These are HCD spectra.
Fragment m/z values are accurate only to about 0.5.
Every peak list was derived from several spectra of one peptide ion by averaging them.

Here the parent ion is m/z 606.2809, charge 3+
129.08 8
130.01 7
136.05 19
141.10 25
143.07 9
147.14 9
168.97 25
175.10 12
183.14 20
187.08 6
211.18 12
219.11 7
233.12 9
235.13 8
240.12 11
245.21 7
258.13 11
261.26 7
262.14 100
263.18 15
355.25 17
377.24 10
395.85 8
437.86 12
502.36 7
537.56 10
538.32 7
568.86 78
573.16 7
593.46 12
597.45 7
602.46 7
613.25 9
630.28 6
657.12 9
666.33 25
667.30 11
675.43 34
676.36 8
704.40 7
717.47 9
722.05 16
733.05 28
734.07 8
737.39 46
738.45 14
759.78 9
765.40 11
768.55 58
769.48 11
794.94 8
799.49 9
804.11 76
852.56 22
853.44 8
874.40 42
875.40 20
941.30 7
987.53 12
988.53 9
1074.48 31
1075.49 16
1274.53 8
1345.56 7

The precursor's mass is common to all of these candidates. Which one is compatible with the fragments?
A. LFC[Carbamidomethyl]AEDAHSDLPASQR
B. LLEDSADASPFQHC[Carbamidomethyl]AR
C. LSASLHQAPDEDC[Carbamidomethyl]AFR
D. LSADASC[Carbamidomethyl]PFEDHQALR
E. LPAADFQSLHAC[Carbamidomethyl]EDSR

Candidate E: LPAADFQSLHAC[Carbamidomethyl]EDSR.

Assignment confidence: near certain, 99%
Ion assignments: 175.10 [y1], 183.14 [a2], 211.18 [b2], 245.21 [y2-NH3], 262.14 [y2], 377.24 [y3], 437.86 [y7^2+], 568.86 [y15^3+], 597.45 [b6-H2O], 666.33 [y5], 667.30 [y5 isotope], 675.43 [y11^2+], 733.05 [y12^2+], 737.39 [y6], 738.45 [y6 isotope], 768.55 [y13^2+], 794.94 [y14-H2O^2+], 804.11 [y14^2+], 852.56 [y15^2+], 874.40 [y7], 875.40 [y7 isotope], 987.53 [y8], 988.53 [y8 isotope], 1074.48 [y9], 1075.49 [y9 isotope]